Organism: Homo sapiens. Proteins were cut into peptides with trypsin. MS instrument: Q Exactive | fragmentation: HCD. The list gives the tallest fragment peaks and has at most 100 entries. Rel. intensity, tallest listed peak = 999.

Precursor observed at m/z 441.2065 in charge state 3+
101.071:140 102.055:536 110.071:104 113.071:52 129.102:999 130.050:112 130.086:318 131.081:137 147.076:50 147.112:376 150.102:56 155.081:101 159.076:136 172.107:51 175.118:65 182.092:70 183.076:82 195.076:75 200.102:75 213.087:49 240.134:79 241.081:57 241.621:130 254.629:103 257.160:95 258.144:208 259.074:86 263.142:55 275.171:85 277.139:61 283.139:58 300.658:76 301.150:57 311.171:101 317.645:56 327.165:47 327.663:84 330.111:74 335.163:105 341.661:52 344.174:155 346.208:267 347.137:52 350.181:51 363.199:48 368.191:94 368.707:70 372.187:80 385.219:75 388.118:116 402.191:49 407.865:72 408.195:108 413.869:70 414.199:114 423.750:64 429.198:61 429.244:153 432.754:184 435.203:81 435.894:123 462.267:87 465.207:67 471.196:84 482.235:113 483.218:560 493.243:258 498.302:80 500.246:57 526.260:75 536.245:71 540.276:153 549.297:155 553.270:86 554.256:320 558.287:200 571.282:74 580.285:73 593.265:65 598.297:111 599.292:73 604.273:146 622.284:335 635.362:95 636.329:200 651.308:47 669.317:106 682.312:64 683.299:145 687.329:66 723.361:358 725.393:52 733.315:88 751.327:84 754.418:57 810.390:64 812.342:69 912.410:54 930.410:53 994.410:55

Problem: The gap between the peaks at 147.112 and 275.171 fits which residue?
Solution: Gap: 128.059 | Match: glutamine (Q) | Residue mass: 128.059

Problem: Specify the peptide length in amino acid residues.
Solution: The peptide has 12 residues.

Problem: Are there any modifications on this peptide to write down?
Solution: Yes, the peptide carries oxidation on M9.

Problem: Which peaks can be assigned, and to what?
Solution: 147.112 (y1), 275.171 (y2), 346.208 (y3), 493.243 (y4), 622.284 (y5), 751.327 (y6), 994.410 (y9), 200.102 (b2), 385.219 (b4), 500.246 (b5), 571.282 (b6), 129.102 (y1-H2O), 130.086 (y1-NH3), 257.160 (y2-H2O), 258.144 (y2-NH3), 429.244 (y4-CH4SO), 558.287 (y5-CH4SO), 604.273 (y5-H2O), 687.329 (y6-CH4SO), 733.315 (y6-H2O), 930.410 (y9-CH4SO), 182.092 (b2-H2O), 183.076 (b2-NH3), 311.171 (b3-NH3), 368.191 (b4-NH3), 482.235 (b5-H2O), 483.218 (b5-NH3), 241.621 (b5-H2O²⁺), 553.270 (b6-H2O), 554.256 (b6-NH3), 277.139 (b6-H2O²⁺), 682.312 (b7-H2O), 683.299 (b7-NH3), 341.661 (b7-H2O²⁺), 812.342 (b8-NH3), 101.071 (a1), 172.107 (a2), 435.203 (precursor-H2O³⁺), 301.150 (KGD internal), 347.137 (M(+15.99)AQ internal), 372.187 (AKGD internal), 102.055 (imm E)

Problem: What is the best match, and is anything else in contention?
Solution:
- QAKGDAEEM(+15.99)AQK [very high, 99%]

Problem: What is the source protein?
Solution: Band 4.1-like protein 2 (EPB41L2, O43491), residues 124 to 135.